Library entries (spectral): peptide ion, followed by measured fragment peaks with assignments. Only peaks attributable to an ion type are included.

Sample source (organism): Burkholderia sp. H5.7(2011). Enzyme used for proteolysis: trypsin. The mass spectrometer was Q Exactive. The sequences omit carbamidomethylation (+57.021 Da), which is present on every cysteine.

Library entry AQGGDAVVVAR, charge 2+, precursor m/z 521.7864
• 84.045(46) <Q-NH3 immonium>
• 101.071(39) <Q immonium>
• 172.108(41) <a2>
• 175.119(143) <y1>
• 183.076(308) <b2-NH3>
• 200.103(291) <b2>
• 246.156(63) <y2>
• 345.224(76) <y3>
• 412.148(37) <b5-NH3>
• 427.263(20) <y4-NH3>
• 444.293(177) <y4>
• 477.262(104) <y10-H2O++>
• 543.362(105) <y5>
• 614.399(193) <y6>
• 729.420(62) <y7>
• 786.451(104) <y8>
• 843.467(1000) <y9>
• 954.497(106) <y10-NH3>
Probability: 99%

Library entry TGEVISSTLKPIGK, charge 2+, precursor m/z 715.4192
• 102.055(63) <E immonium>
• 129.102(258) <y1-H2O>
• 130.086(48) <y1-NH3>
• 131.081(21) <a2>
• 147.113(69) <y1>
• 159.076(268) <b2>
• 185.165(75) <internal-VI-CO>
• 186.124(44) <y2-H2O>
• 187.071(53) <internal-GE>
• 201.123(64) <internal-IS>
• 204.134(210) <y2>
• 213.159(36) <internal-VI>
• 229.118(139) <internal-EV>
• 242.186(53) <internal-LK>
• 258.108(18) <internal-SST-H2O>
• 260.124(44) <a3>
• 270.108(44) <b3-H2O>
• 276.117(36) <internal-SST>
• 286.139(100) <internal-GEV>
• 288.119(1000) <b3>
• 317.216(21) <y3>
• 339.239(17) <internal-LKP>
• 359.192(204) <a4>
• 369.176(83) <b4-H2O>
• 387.186(630) <b4>
• 389.203(79) <internal-ISST>
• 396.260(55) <y4-H2O>
• 414.271(691) <y4>
• 465.782(57) <y9++>
• 472.278(89) <a5>
• 482.259(38) <b5-H2O>
• 500.271(103) <b5>
• 522.327(115) <y10++>
• 542.366(150) <y5>
• 571.858(121) <y11++>
• 587.305(20) <b6>
• 636.383(21) <y12++>
• 655.447(83) <y6>
• 664.892(19) <y13++>
• 706.408(41) <precursor-H2O++>
• 756.498(124) <y7>
• 757.371(38) <b8-H2O>
• 843.530(245) <y8>
• 870.456(40) <b9-H2O>
• 930.562(995) <y9>
• 1025.625(39) <y10-H2O>
• 1043.645(590) <y10>
• 1142.720(122) <y11>
• 1226.694(43) <b12>
Probability: 99%

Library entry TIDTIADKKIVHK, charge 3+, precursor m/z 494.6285
• 110.072(23) <H immonium>
• 129.102(269) <y1-H2O>
• 130.086(96) <y1-NH3>
• 147.113(178) <y1>
• 187.144(1000) <a2>
• 189.087(45) <internal-DT-CO>
• 197.128(64) <b2-H2O>
• 199.070(19) <internal-DT-H2O>
• 215.139(141) <b2>
• 217.082(67) <internal-DT>
• 266.161(45) <y2-H2O>
• 284.172(70) <y2>
• 312.154(91) <b3-H2O>
• 330.165(54) <b3>
• 383.241(21) <y3>
• 401.203(20) <internal-DTIA>
• 469.793(42) <y8++>
• 526.335(60) <y9++>
• 576.859(85) <y10++>
• 624.413(56) <y5>
• 625.365(116) <y11-H2O++>
• 634.373(372) <y11++>
• 690.919(19) <y12++>
• 752.510(55) <y6>
• 938.583(104) <y8>
Probability: 99%

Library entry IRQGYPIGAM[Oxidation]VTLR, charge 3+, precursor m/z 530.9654
• 136.076(505) <Y immonium>
• 158.092(64) <y1-NH3>
• 175.119(330) <y1>
• 183.150(248) <internal-PI-CO>
• 211.144(52) <internal-PI>
• 286.182(73) <y5-CH4SO++>
• 288.205(49) <y2>
• 309.672(74) <b5++>
• 318.181(56) <y5++>
• 358.198(268) <b6++>
• 389.252(160) <y3>
• 455.275(137) <b4>
• 487.285(65) <y9++>
• 488.320(267) <y4>
• 571.358(155) <y5-CH4SO>
• 590.343(306) <a5>
• 618.337(1000) <b5>
• 635.356(145) <y5>
• 642.398(92) <y6-CH4SO>
• 699.416(914) <y7-CH4SO>
• 763.415(683) <y7>
• 800.478(180) <a7>
• 812.501(110) <y8-CH4SO>
• 828.474(120) <b7>
• 859.474(72) <y8-NH3>
• 876.501(96) <y8>
• 885.495(126) <b8>
• 909.554(70) <y9-CH4SO>
• 956.531(47) <b9>
Probability: 99%

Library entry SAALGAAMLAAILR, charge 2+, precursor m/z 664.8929
• 101.071(43) <internal-GA-CO>
• 129.066(16) <internal-GA>
• 131.082(92) <a2>
• 143.118(23) <internal-LG-CO>
• 157.134(90) <internal-AL-CO>
• 159.077(328) <b2>
• 171.113(25) <internal-LG>
• 175.120(116) <y1>
• 185.128(51) <internal-AL>
• 200.102(19) <internal-GAA>
• 230.114(594) <b3>
• 242.150(69) <internal-ALG>
• 271.178(20) <y2-NH3>
• 288.203(42) <y2>
• 313.186(17) <internal-AALG>
• 315.204(39) <a4>
• 325.188(24) <b4-H2O>
• 343.198(23) <b4>
• 382.210(72) <b5-H2O>
• 400.218(40) <b5>
• 401.288(20) <y3>
• 443.261(15) <a6>
• 453.246(69) <b6-H2O>
• 471.255(25) <b6>
• 472.326(80) <y4>
• 524.280(25) <b7-H2O>
• 542.294(18) <b7>
• 543.364(181) <y5>
• 656.448(223) <y6>
• 787.489(290) <y7>
• 858.525(406) <y8>
• 929.563(222) <y9>
• 986.584(1000) <y10>
• 1099.664(151) <y11>
• 1170.690(41) <y12>
Probability: 99%